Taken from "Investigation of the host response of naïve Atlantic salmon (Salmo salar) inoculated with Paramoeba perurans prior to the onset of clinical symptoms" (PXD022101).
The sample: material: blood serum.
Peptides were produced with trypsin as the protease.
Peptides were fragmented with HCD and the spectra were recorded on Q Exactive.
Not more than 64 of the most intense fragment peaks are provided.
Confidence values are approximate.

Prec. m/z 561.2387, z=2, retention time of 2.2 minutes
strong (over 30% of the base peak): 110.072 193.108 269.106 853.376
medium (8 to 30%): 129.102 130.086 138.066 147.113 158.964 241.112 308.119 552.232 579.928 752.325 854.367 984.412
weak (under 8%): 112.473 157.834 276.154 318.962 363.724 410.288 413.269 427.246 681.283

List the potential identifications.
1. HMTAGSC[Carbamidomethyl]TEK 0.99

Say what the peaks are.
147.11: y1 +K, 276.15: y2 +E, 681.28: y6, 752.33: y7 +A, 853.38: y8 +T, 984.41: y9 +M, 269.11: b2 +HM, 129.10: y1-18, 130.09: y1-17, 241.11: a2, 552.23: precursor-18(2+), 110.07: imm H

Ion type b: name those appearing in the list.
b2.